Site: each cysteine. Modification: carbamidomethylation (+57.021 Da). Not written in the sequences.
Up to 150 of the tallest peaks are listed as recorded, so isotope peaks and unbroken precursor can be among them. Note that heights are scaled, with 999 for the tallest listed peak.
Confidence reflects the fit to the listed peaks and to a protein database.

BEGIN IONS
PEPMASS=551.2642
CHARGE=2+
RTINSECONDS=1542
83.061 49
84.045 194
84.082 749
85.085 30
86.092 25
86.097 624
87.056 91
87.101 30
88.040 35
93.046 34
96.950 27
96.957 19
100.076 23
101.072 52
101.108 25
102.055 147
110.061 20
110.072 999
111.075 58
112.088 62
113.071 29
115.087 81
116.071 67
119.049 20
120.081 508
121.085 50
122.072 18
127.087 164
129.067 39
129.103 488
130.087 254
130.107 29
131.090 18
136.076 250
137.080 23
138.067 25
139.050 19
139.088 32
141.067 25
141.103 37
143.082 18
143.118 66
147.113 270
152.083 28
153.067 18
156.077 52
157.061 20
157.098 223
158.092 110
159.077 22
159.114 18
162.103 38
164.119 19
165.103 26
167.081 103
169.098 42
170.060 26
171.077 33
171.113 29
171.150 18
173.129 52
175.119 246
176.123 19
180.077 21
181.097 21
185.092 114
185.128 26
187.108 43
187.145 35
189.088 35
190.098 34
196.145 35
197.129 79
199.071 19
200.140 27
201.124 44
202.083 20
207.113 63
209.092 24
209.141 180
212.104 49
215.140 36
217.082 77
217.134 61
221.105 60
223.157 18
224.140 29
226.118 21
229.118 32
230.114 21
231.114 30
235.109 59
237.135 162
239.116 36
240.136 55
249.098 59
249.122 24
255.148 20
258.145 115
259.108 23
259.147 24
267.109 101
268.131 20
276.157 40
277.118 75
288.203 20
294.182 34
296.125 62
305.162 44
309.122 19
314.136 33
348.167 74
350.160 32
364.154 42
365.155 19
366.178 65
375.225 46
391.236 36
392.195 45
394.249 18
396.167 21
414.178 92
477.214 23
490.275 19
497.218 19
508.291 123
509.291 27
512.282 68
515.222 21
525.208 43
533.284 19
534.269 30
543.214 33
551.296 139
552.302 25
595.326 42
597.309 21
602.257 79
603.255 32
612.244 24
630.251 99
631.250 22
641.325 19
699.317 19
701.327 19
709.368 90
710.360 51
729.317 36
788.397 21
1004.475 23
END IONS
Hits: {"PSEFEHVEK": "99%"}
Mass error: +0.0 ppm | Share of listed intensity explained: 46% | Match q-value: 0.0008 | Neutral mass: 1100.514 Da | Cleavage: one end was not made by the enzyme | Order taken from the database: none
Fragment matches: 110.072: immonium H, 84.082: immonium K-NH3, 120.081: immonium F, 129.103: y(1)-H2O, 147.113: y(1), 130.087: y(1)-NH3, 157.098: a(2), 84.045: immonium E-H2O, 102.055: immonium E, 258.145: y(2)-H2O, 185.092: b(2), 167.081: b(2)-H2O, 414.178: internal FEH, 348.167: internal EHV-H2O, 512.282: y(4), 366.178: internal EHV, 296.125: b(3)-H2O, 111.075: immonium H iso1, 121.085: immonium F iso1, 375.225: y(3), 364.154: b(6)++, 276.157: y(2), 314.136: b(3), 85.085: immonium K-NH3 iso1, 130.107: y(1)-H2O iso1, 101.108: immonium K, 259.147: y(2)-H2O iso1, 1004.475: y(8), 396.167: internal FEH-H2O, 788.397: y(6), 641.325: y(5), 131.090: y(1)-NH3 iso1

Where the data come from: The proteins underwent trypsin digestion. Fragmented using HCD.